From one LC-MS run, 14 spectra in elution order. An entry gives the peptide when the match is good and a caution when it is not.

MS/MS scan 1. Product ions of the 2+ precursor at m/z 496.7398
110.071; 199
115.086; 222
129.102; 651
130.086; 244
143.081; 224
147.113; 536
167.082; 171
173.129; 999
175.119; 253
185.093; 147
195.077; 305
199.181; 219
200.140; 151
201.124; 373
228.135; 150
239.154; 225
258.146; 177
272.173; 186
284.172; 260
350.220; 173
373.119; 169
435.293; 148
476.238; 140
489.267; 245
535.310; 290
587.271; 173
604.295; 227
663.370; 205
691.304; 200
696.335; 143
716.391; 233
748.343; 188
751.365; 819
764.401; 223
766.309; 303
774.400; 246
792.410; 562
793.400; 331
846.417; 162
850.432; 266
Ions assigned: 129.10 = y1-H2O, 147.11 = y1, 766.31 = y7, 130.09 = y1-NH3, 199.18 = a2
Candidate: LIDSNMDGK (90%)
Theoretical neutral mass: 991.4644 Da

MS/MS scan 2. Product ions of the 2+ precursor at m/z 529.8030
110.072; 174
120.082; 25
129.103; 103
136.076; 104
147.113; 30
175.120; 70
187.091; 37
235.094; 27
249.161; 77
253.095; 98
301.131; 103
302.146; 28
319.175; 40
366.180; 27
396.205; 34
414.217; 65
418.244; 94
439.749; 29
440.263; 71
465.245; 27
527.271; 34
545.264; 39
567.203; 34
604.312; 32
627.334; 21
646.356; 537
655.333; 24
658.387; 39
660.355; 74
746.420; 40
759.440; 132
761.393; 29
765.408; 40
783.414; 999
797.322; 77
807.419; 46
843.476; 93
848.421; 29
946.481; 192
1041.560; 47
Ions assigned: 129.10 = y1-H2O, 843.48 = y8, 746.42 = y7, 147.11 = y1, 120.08 = Imm-F
Candidate: KSPGPAFQVK (90%)
Theoretical neutral mass: 1057.5920 Da

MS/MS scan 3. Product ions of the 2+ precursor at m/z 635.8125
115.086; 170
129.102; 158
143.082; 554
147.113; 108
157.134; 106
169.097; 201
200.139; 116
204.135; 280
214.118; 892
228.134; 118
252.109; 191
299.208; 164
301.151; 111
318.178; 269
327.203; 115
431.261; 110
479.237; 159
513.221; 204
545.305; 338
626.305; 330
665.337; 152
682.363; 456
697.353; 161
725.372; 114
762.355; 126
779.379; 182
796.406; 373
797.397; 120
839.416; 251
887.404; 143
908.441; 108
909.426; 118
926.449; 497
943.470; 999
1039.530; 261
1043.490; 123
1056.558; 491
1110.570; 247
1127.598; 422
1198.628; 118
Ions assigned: 129.10 = y1-H2O, 887.40 = y7, 1043.49 = y9, 228.13 = b2, 200.14 = a2, 147.11 = y1
Candidate: NLGVWSQDHSK (90%)
Theoretical neutral mass: 1269.6102 Da
Further peaks fit a co-eluting peptide: AAALFNHNINGK (2+), giving 143.08 = b2, 204.14 = y2, 214.12 = b3, 318.18 = y3, 327.20 = b4, 431.26 = y4, 545.31 = y5, 682.36 = y6, 725.37 = b7, 796.41 = y7, 839.42 = b8, 943.47 = y8, 1056.56 = y9, 1127.60 = y10, 1198.63 = y11

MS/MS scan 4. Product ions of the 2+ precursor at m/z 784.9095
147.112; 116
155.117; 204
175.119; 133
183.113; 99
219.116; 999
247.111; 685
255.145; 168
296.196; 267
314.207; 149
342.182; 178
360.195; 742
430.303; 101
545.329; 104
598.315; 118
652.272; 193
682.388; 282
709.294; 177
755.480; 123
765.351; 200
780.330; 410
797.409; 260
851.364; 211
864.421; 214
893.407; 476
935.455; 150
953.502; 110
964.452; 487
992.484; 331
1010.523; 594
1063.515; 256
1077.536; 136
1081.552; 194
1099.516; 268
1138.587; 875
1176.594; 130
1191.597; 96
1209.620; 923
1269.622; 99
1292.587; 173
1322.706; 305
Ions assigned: 219.12 = a2, 1209.62 = y13, 1138.59 = y12, 360.20 = b3, 247.11 = b2, 1010.52 = y10, 1322.71 = y14, 682.39 = y6, 296.20 = b3-CH4SO, 797.41 = y7, 1081.55 = y11, 342.18 = b3-H2O, 147.11 = y1, 953.50 = y9, 545.33 = y5, 430.30 = y4, 183.11 = b2-CH4SO, 1191.60 = y13-H2O
Candidate: M[+15.9949]VLAGAGGVDHDALVK (99%)
Theoretical neutral mass: 1567.8028 Da

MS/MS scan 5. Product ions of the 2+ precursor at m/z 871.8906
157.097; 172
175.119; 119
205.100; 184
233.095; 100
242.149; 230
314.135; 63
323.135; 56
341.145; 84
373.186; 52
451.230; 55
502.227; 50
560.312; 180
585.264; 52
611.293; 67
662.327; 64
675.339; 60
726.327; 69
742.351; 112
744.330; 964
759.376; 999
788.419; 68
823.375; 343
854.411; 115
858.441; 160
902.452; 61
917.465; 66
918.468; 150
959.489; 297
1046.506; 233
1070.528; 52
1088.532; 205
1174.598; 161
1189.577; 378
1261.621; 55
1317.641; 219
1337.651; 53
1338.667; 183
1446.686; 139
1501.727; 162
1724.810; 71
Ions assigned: 759.38 = y6-CH4SO, 1189.58 = y10-CH4SO, 823.38 = y6, 959.49 = y8-CH4SO, 1317.64 = y12-CH4SO, 1088.53 = y9-CH4SO, 205.10 = a2, 1446.69 = y13-CH4SO, 175.12 = y1, 233.10 = b2, 726.33 = y5, 662.33 = y5-CH4SO
Candidate: TMEGATETVPFQEM[+15.9949]R (90%)
Theoretical neutral mass: 1741.7651 Da

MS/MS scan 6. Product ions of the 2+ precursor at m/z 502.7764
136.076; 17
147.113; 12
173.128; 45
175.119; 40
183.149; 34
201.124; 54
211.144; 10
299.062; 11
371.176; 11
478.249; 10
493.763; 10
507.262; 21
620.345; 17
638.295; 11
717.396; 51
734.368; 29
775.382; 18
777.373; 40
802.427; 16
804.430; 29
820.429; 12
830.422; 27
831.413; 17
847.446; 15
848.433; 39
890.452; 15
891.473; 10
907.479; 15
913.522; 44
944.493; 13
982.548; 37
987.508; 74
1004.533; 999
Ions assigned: 201.12 = b2, 717.40 = y6, 173.13 = a2, 804.43 = y7, 507.26 = y4, 620.35 = y5, 147.11 = y1
Candidate: SLSPLSC[+57.0215]IK (90%)
Theoretical neutral mass: 1003.5372 Da

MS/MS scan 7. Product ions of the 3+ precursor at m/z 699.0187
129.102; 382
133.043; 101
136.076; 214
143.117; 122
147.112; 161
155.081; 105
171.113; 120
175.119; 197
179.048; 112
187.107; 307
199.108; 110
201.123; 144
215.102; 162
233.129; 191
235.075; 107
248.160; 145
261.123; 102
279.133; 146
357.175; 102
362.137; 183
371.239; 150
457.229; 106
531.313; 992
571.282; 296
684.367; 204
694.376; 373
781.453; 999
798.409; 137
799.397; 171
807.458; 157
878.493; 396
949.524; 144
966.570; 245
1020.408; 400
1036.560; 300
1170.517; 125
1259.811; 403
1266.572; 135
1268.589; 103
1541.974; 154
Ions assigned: 129.10 = y1-H2O, 571.28 = b5, 684.37 = b6, 799.40 = y7, 147.11 = y1, 201.12 = y2-NH3, 798.41 = b7
Candidate: DRVEAINQAEGIVHDTEAK (90%)
Theoretical neutral mass: 2094.0342 Da
Further peaks fit a co-eluting peptide: DVM[+15.9949]SAALYPSVTK (2+), giving 215.10 = b2, 248.16 = y2, 362.14 = b3, 531.31 = y5, 694.38 = y6, 807.46 = y7, 878.49 = y8, 1036.56 = y10

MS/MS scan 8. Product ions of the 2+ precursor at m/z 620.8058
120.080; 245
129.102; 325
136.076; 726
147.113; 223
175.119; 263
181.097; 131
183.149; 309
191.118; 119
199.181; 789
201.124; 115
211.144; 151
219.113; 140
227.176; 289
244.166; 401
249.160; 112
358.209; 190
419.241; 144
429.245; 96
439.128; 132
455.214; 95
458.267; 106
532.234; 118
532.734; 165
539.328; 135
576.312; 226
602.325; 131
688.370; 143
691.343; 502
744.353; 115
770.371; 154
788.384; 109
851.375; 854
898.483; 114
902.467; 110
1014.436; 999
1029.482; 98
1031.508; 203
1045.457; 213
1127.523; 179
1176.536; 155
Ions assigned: 1014.44 = y8, 851.38 = y7, 199.18 = a2, 136.08 = Imm-Y, 691.34 = y6, 244.17 = y2, 129.10 = y1-H2O, 227.18 = b2, 120.08 = Imm-F, 576.31 = y5, 147.11 = y1, 358.21 = y3, 1127.52 = y9, 219.11 = int(FA), 439.13 = int(YC[+57.0215]D), 191.12 = int(FA-CO), 429.25 = y4
Candidate: LLYC[+57.0215]DFANPK (99%)
Theoretical neutral mass: 1239.5958 Da

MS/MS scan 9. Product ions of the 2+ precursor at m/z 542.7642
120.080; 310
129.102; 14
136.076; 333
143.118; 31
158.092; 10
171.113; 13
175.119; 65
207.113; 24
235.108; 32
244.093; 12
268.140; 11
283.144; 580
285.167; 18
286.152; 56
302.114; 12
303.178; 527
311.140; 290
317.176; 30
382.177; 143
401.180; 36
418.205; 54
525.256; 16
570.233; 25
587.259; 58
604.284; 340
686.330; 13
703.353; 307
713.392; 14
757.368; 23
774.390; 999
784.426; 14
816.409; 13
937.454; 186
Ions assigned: 774.39 = y6, 283.14 = a2, 303.18 = y2, 604.28 = y4, 136.08 = Imm-Y, 120.08 = Imm-F, 703.35 = y5, 311.14 = b2, 937.45 = y7, 382.18 = b3, 175.12 = y1, 587.26 = y4-NH3, 286.15 = y2-NH3, 418.21 = y3, 401.18 = y3-NH3, 235.11 = int(YA), 143.12 = int(AV-CO), 207.11 = int(YA-CO), 757.37 = y6-NH3, 285.17 = y2-H2O, 171.11 = int(AV), 686.33 = y5-NH3, 244.09 = int(DQ), 302.11 = int(WD), 158.09 = y1-NH3
Candidate: FYAVWDQR (99%)
Theoretical neutral mass: 1083.5138 Da

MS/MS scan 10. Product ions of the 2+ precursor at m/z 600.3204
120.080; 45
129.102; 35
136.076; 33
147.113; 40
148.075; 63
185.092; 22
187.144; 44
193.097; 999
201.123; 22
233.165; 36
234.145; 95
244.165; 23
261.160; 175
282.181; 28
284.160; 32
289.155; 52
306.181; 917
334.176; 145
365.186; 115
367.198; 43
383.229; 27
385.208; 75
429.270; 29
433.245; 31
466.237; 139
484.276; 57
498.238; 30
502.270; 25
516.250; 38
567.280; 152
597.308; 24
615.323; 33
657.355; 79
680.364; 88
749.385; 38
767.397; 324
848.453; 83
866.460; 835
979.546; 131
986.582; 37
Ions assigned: 767.40 = b6, 657.36 = y6-H2O, 120.08 = Imm-F, 187.14 = a2, 147.11 = y1, 749.39 = b6-H2O, 129.10 = y1-H2O, 136.08 = Imm-Y, 433.25 = y4
Candidate: TIYFLETGQK (60%)

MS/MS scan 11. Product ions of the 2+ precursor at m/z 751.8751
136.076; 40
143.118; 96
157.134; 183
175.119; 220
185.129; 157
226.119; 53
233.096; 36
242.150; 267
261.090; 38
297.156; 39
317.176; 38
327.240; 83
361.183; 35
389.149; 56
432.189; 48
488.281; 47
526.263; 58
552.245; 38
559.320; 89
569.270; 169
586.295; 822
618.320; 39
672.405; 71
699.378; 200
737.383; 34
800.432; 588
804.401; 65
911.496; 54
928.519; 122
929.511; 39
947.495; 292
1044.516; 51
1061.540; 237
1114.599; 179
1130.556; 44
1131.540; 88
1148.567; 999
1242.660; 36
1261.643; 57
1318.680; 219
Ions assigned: 175.12 = y1, 1114.60 = y9, 928.52 = y8, 559.32 = y5, 672.41 = y6, 389.15 = b3, 911.50 = y8-NH3, 488.28 = y4, 261.09 = b2, 1242.66 = y10, 233.10 = a2
Candidate: MEQWQQLAALER (99%)
Theoretical neutral mass: 1501.7347 Da
Further peaks fit a co-eluting peptide: AIGISNFTIPQADR (2+), giving 185.13 = b2, 242.15 = b3, 361.18 = y3, 586.30 = y5, 699.38 = y6, 947.50 = y8, 1061.54 = y9, 1148.57 = y10, 1318.68 = y12

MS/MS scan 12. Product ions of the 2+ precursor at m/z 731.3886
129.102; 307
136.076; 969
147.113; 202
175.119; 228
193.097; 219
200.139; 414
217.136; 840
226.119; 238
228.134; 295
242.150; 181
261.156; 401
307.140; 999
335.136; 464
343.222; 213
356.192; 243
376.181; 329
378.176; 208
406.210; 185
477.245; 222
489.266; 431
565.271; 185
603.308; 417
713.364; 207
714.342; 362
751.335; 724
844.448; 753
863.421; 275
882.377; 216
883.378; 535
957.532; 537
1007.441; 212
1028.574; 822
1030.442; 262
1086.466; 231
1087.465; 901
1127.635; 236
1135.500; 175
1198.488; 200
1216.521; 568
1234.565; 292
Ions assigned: 307.14 = a4, 136.08 = Imm-Y, 1028.57 = y9, 844.45 = y7, 957.53 = y8, 335.14 = b4, 489.27 = y4, 603.31 = y5, 261.16 = y2, 714.34 = y6-NH3, 376.18 = y3, 129.10 = y1-H2O, 356.19 = int(LQN), 1127.64 = y10, 713.36 = y6-H2O, 147.11 = y1
Candidate: GGGYVALLQNIDNK (99%)
Theoretical neutral mass: 1460.7623 Da

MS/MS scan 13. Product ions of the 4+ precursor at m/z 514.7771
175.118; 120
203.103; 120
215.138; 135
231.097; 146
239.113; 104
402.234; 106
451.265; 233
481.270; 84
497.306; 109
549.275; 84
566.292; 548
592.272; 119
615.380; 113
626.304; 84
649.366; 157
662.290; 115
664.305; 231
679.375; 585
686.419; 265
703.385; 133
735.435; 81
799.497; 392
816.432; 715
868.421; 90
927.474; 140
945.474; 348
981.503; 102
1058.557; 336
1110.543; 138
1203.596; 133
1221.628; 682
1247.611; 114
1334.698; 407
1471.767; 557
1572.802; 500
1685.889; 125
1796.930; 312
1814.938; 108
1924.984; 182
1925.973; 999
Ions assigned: 1925.97 = y15-NH3, 816.43 = y6, 1221.63 = y9, 679.38 = y5, 1471.77 = y11, 566.29 = y4, 1572.80 = y12, 1334.70 = y10, 945.47 = y7, 1058.56 = y8, 1796.93 = y14-H2O, 451.27 = y3, 1924.98 = y15-H2O, 927.47 = y7-H2O, 215.14 = int(IT), 1685.89 = y13, 175.12 = y1, 1814.94 = y14, 239.11 = int(TH), 981.50 = b8-NH3
Candidate: LQEITHIYLEHLDIYR (99%)
Theoretical neutral mass: 2055.0789 Da

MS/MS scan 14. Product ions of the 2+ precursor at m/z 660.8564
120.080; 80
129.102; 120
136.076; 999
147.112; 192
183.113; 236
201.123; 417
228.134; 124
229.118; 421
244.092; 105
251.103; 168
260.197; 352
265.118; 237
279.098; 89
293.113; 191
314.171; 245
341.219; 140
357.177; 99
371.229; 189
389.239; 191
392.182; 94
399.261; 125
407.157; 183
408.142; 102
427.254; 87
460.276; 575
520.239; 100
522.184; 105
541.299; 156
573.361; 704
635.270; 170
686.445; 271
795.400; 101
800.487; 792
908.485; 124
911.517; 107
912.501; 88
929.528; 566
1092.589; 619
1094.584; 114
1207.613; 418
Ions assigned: 136.08 = Imm-Y, 800.49 = y7, 573.36 = y5, 1092.59 = y9, 460.28 = y4, 929.53 = y8, 229.12 = b2, 1207.61 = y10, 201.12 = a2, 260.20 = y2, 686.45 = y6, 314.17 = int(LAE), 265.12 = int(YE-CO), 147.11 = y1, 293.11 = int(YE), 389.24 = y3, 371.23 = y3-H2O, 407.16 = int(YEN), 635.27 = b5, 251.10 = int(DY-CO), 341.22 = int(NIL), 228.13 = int(NI), 129.10 = y1-H2O, 911.52 = y8-H2O, 522.18 = int(DYEN), 244.09 = int(EN), 408.14 = int(DYE), 520.24 = int(YENI), 357.18 = int(ENI), 392.18 = b3, 279.10 = int(DY), 912.50 = y8-NH3, 427.25 = int(ILAE)
Candidate: LDYENILAELK (99%)
Theoretical neutral mass: 1319.6973 Da

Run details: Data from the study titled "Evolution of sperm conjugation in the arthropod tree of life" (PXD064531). The study traces how sperm conjugation evolved across arthropods and uses comparative proteomics of spermatostyles (sperm conjugate structures) from true bugs to test for molecular convergence with beetles. Spermatostyles pooled from several males were prepared in two replicate samples per species, each split into four gel slices. Experimental condition: organism: Cuerna striata; material: spermatostyles (pooled from several males); extract: SDS-PAGE gel slice, in-gel tryptic digest; fraction: gel slice 2. enzyme=trypsin. Instrument = Orbitrap Fusion Lumos.